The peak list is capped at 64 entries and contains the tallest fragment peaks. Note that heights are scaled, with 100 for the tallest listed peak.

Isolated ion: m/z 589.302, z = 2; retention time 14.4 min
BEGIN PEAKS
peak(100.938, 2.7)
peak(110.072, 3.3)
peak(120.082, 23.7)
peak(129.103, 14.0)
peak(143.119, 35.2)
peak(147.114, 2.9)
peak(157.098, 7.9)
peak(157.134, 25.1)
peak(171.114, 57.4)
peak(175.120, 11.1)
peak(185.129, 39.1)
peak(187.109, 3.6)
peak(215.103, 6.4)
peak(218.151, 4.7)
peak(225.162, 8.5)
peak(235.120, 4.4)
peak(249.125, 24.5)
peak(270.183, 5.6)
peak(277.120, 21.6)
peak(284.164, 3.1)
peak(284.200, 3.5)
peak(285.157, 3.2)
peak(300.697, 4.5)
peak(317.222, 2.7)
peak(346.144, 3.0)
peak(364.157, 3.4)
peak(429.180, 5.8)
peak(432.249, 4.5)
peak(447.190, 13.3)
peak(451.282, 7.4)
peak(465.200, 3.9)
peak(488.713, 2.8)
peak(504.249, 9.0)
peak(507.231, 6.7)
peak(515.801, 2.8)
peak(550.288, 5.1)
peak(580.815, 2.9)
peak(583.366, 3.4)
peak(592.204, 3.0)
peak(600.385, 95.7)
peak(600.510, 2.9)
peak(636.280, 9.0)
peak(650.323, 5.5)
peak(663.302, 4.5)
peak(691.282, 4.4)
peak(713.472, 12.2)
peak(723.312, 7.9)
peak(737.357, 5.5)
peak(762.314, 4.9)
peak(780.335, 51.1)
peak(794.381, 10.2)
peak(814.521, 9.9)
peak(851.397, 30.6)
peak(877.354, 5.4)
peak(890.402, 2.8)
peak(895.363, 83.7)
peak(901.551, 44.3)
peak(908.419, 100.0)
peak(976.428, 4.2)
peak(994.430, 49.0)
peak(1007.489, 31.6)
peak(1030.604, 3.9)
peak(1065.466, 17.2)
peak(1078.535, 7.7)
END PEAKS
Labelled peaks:
ion	m/z
y10	908.419
b2	171.114
a2	143.119
y11	1007.489
y9	851.397
y1-H2O	129.103
y8	794.381
y11²⁺	504.249
y12	1078.535
b3	270.183
y6	650.323
y7	737.357
y2	218.151
y4	432.249
internal AVGG	285.157
internal MDV	346.144
y1	147.114
y10-H2O	890.402
y3	317.222
Best hit: VAVGGGSSMDVAK
Confidence: very high
Also possible: none
Modifications: none | Chemical formula: C48H84N14O18S | Explained intensity: 34% | Bonds covered: 11 of 12 | Protein match: Alcohol dehydrogenase, class IV (SAMN02745219_01651, A0A1M6G6R9) | Position in protein: 93-105 | Peptide ends: one end was not made by the enzyme | Stretches of unproven order: S8-M9

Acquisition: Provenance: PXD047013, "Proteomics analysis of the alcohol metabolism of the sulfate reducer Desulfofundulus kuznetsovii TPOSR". The sample material stems from Desulfofundulus sp. TPOSR. Recorded for this sample: strain: TPOSR (DSM 110707); genome: GCF_011393055.1; material: cells; treatment: methanol (20 mM) as electron donor; time: mid-exponential phase. The protease here was trypsin. MS instrument: Orbitrap Exploris 480 | fragmentation: HCD.